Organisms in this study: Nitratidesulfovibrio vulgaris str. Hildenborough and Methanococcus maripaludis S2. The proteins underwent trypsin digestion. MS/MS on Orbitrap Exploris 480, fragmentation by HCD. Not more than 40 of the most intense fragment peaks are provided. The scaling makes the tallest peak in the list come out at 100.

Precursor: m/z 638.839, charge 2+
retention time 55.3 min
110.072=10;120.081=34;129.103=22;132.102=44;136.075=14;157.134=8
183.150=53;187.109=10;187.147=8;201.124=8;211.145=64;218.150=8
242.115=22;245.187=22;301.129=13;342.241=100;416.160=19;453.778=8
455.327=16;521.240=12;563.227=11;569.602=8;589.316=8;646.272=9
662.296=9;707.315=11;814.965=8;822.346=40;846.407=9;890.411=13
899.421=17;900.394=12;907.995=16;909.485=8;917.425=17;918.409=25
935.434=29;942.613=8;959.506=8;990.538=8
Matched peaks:
immonium F 120.08
y1 132.10
int. LP-CO 183.15
int. LP 211.15
b3-H2O 242.12
y2 245.19
int. NW 301.13
y3 342.24
int. NWD 416.16
y4 455.33
b5 521.24
int. FNWD 563.23
b6 707.32
b7 822.35
b8-H2O 917.43
b8-NH3 918.41
b8 935.43
Peptide: ASTFNWDLPLL
Est. probability: 0.99
PTMs: none
Chemical formula: C61H89N13O17
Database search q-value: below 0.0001
Protein match: Peptidase, U32 family (DVU_3314, Q725W1)
Taxon: Nitratidesulfovibrio vulgaris
Residues the ladder does not order: A1-N5